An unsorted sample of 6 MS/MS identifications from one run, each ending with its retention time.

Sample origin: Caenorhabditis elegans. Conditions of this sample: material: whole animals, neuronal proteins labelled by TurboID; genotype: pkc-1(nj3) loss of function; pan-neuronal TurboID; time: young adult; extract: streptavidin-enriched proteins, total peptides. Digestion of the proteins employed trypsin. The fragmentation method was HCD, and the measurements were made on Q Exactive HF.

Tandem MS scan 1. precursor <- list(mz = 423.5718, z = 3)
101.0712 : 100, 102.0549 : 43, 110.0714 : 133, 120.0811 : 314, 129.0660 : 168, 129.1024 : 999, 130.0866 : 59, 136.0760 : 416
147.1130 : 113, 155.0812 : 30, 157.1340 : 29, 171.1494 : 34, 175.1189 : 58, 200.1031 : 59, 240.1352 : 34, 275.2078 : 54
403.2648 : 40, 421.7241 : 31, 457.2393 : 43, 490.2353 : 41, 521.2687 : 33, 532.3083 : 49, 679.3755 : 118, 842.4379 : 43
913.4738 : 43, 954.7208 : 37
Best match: VKGAAYFEQKK (confidence 0.99)
Peak labels:
* 101.07 = immonium Q
* 102.05 = immonium E
* 120.08 = immonium F
* 129.07 = internal GA
* 129.10 = y(1)-18
* 130.09 = y(1)-17
* 136.08 = immonium Y
* 147.11 = y(1)
* 200.10 = internal GAA
* 275.21 = y(2)
* 403.26 = y(3)
* 421.72 = y(6)^2
* 457.24 = y(7)^2
* 521.27 = y(9)^2
* 532.31 = y(4)
* 679.38 = y(5)
* 842.44 = y(6)
* 913.47 = y(7)
tR = 62.8 min

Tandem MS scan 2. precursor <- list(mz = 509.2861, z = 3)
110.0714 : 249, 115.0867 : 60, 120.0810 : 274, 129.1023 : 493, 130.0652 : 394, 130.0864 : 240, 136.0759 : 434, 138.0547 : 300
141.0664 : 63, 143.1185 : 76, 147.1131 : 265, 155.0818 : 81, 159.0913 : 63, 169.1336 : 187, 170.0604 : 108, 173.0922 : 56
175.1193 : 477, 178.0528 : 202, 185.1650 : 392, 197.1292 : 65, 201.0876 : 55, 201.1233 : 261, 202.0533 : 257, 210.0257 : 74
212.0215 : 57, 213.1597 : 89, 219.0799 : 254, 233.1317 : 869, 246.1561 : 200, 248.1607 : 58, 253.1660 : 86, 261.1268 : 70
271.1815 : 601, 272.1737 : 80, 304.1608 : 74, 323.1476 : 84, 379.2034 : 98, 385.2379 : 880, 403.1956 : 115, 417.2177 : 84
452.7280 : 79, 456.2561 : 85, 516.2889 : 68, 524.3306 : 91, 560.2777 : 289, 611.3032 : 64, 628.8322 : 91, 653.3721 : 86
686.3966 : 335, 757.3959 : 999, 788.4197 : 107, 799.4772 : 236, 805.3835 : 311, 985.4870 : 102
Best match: IRADSVDVEIRPR (confidence 0.99)
Peak labels:
* 175.12 = y(1)
* 253.17 = b(2)-17
* 271.18 = y(4)^2
* 272.17 = y(2)
* 385.24 = y(6)^2
* 456.26 = b(4)
* 524.33 = y(4)-17
* 628.83 = y(11)^2
* 653.37 = y(5)-17
* 985.49 = b(9)
tR = 74.6 min

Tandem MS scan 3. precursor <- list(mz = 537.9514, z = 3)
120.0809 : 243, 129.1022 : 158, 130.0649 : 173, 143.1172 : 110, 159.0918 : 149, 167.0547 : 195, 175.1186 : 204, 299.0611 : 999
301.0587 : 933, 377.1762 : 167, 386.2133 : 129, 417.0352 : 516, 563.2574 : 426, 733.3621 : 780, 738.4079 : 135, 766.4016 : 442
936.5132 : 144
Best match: TQRPPWIGLWSDR (confidence 0.99)
Peak labels:
* 159.09 = immonium W
* 175.12 = y(1)
* 377.18 = y(3)
* 386.21 = b(3)
* 563.26 = y(4)
* 733.36 = y(6)
* 738.41 = a(6)
* 766.40 = b(6)
* 936.51 = b(8)
tR = 119.1 min

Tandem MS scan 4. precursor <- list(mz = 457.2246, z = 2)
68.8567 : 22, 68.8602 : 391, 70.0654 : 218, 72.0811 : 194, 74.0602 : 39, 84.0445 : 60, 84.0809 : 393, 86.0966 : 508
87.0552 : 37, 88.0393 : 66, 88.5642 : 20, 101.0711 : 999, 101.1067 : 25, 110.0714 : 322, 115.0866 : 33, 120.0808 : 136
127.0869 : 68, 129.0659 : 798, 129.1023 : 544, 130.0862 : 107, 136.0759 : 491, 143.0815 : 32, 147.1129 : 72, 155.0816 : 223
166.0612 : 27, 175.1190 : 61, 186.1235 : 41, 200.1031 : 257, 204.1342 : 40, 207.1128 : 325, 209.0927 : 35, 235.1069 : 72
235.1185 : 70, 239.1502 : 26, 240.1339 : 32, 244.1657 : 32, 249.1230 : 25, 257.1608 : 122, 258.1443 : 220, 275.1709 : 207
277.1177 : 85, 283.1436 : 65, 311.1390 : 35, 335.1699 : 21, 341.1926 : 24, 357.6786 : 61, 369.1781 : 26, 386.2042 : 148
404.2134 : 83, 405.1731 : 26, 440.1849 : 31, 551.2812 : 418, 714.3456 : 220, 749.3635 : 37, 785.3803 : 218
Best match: GAAYFEQK (confidence 0.99)
Peak labels:
* 84.04 = immonium E-18
* 84.08 = immonium K-17
* 101.07 = a(2)
* 101.11 = immonium K
* 115.09 = internal AA-28
* 120.08 = immonium F
* 129.07 = b(2)
* 129.10 = y(1)-18
* 130.09 = y(1)-17
* 136.08 = immonium Y
* 143.08 = internal AA
* 147.11 = y(1)
* 200.10 = b(3)
* 207.11 = internal AY-28
* 235.11 = internal AY
* 249.12 = internal FE-28
* 257.16 = y(2)-18
* 258.14 = y(2)-17
* 275.17 = y(2)
* 277.12 = internal FE
* 283.14 = internal YF-28
* 311.14 = internal YF
* 357.68 = y(5)^2
* 386.20 = y(3)-18
* 404.21 = y(3)
* 440.18 = internal YFE
* 551.28 = y(4)
* 714.35 = y(5)
* 785.38 = y(6)
tR = 67.7 min

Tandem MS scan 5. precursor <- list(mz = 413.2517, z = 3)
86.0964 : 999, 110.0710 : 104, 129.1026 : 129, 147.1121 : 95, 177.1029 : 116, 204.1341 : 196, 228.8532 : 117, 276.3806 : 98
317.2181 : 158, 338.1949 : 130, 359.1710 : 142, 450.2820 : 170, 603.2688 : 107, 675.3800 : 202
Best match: KAIHIPFNLGK (confidence 0.99)
Peak labels:
* 86.10 = immonium L/I
* 110.07 = immonium H
* 129.10 = y(1)-18
* 147.11 = y(1)
* 204.13 = y(2)
* 317.22 = y(3)
* 338.19 = y(6)^2
* 359.17 = internal PFN
* 450.28 = b(4)
* 675.38 = y(6)
tR = 94.1 min

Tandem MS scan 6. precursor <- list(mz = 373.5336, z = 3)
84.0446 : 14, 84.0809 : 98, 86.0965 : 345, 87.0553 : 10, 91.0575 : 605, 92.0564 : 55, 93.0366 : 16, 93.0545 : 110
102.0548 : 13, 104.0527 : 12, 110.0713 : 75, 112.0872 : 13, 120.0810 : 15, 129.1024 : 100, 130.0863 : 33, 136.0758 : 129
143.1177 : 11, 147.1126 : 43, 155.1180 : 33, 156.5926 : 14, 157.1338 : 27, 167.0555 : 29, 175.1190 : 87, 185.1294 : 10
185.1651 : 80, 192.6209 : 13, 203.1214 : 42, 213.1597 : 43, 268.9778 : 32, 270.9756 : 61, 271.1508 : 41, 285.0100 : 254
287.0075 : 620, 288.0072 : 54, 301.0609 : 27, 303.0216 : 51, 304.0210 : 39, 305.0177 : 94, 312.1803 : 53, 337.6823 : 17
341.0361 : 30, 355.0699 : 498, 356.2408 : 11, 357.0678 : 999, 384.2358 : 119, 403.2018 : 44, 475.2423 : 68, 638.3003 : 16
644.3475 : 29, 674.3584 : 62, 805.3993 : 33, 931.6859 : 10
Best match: NRLPYYHR (confidence 0.99)
Peak labels:
* 86.10 = immonium L/I
* 87.06 = a(1)
* 110.07 = immonium H
* 112.09 = immonium R-17
* 136.08 = immonium Y
* 156.59 = y(2)^2
* 175.12 = y(1)
* 192.62 = b(3)^2
* 271.15 = b(2)
* 312.18 = y(2)
* 356.24 = a(3)
* 384.24 = b(3)
* 475.24 = y(3)
* 638.30 = y(4)
* 644.35 = b(5)
tR = 63.8 min